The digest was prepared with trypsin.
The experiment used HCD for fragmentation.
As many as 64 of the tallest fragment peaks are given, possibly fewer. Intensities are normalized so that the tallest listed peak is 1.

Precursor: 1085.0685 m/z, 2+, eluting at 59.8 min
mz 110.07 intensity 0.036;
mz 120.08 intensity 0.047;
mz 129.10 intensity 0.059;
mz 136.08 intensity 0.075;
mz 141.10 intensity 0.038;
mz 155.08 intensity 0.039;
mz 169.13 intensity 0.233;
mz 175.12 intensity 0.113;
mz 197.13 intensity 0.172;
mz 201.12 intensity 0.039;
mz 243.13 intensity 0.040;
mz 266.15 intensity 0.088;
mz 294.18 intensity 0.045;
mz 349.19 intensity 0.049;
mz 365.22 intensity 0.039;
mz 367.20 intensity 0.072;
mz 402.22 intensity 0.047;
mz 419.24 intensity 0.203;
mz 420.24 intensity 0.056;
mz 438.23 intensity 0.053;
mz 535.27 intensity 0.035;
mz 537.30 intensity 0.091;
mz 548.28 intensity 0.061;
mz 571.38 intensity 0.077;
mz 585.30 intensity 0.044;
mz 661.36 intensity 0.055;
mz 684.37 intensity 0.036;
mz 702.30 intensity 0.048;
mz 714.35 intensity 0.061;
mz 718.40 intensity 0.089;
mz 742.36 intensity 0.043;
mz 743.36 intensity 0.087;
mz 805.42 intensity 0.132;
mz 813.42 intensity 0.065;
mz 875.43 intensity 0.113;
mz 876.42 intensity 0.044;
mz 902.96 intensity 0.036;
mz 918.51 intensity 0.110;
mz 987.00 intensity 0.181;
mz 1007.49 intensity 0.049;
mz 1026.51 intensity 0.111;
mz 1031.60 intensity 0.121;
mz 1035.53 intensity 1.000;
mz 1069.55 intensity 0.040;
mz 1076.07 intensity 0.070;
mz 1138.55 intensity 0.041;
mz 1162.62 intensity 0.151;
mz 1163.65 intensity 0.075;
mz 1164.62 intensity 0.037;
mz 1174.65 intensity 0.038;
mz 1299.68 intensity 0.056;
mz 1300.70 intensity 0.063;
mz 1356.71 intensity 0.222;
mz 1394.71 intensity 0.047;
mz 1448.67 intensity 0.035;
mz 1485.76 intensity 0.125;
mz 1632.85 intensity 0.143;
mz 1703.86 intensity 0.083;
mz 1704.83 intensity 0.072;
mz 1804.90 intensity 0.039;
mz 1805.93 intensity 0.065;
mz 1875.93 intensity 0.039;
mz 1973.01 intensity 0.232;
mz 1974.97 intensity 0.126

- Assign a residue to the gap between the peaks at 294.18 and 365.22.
  The gap amounts to 71.04; the matching residue is alanine (A) at residue mass 71.04.

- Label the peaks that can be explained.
  175.12 is y(1) +R, 419.24 is y(3) +PF, 548.28 is y(4) +E, 661.36 is y(5) +L, 718.40 is y(6) +G, 805.42 is y(7) +S, 918.51 is y(8) +L, 1031.60 is y(9) +L, 1162.62 is y(10) +M, 1299.68 is y(11) +H, 1356.71 is y(12) +G, 1485.76 is y(13) +E, 1632.85 is y(14) +F, 1703.86 is y(15) +A, 1804.90 is y(16) +T, 902.96 is y(16)(2+), 1875.93 is y(17) +A, 1973.01 is y(18) +P, 987.00 is y(18)(2+), 1035.53 is y(19)(2+) +P, 197.13 is b(2) +VP, 294.18 is b(3) +P, 365.22 is b(4) +A, 537.30 is b(6) +TA, 684.37 is b(7) +F, 813.42 is b(8) +E, 1007.49 is b(10) +GH, 1138.55 is b(11) +M, 402.22 is y(3)-NH3, 1026.51 is y(19)-H2O(2+), 169.13 is a(2), 1076.07 is precursor-H2O(2+), 201.12 is internal LS, 243.13 is internal LE, 266.15 is internal PPA, 367.20 is internal PPAT, 110.07 is imm(H), 120.08 is imm(F), 1300.70 is y(11) 13C

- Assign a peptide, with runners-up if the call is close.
  VPPATAFEGHMLLSGLEPFR
Conf.: 99%

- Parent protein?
  Methionine synthase (MTR, Q99707), residues 345 to 364.

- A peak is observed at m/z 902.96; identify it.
  You are looking at y(16)(2+) at m/z 902.96, which corresponds to the last 16 residues (TAFEGHMLLSGLEPFR), charge 2+.